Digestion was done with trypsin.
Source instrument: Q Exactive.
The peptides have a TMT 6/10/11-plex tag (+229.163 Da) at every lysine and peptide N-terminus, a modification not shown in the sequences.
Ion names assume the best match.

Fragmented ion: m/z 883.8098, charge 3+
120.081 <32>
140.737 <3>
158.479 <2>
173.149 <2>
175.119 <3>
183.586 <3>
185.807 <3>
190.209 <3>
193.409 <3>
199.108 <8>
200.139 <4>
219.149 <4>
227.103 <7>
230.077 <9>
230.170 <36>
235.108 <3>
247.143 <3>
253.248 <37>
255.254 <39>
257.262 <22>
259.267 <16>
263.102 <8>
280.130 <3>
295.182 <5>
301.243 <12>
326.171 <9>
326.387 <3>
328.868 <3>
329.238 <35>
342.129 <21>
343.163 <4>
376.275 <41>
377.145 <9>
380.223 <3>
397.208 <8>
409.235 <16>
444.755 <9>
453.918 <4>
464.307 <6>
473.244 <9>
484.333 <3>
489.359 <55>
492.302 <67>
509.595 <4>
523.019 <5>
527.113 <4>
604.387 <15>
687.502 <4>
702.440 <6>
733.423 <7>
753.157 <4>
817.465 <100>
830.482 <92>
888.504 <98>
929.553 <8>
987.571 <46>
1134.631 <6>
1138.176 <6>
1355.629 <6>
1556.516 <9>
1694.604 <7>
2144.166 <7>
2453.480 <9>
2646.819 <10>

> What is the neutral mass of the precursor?
Using (m/z − 1.00728) × 3, the mass is 2648.408 Da.

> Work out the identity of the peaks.
y1 +K 376.275
y2 +I 489.359
y3 +D 604.387
y4 +E 733.423
y5 +P 830.482
y6 +V 929.553
b1 +V 329.238
b2 +Y 492.302
b4 +PL 702.440
b5 +D 817.465
b6 +A 888.504
b7 +V 987.571
b8 +F 1134.631
a1 301.243
a2 464.307
int. PE-CO 199.108
int. VF-CO 219.149
int. PE 227.103
int. DN 230.077
int. FD-CO 235.108
int. VF 247.143
int. FD 263.102
int. PLD 326.171
int. PED 342.129
int. DNL 343.163
int. FDN 377.145
int. PLDA 397.208
Imm-F 120.081
whole tag 230.170

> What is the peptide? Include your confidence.
VYPLDAVFDNLEDVPEDIK [secure]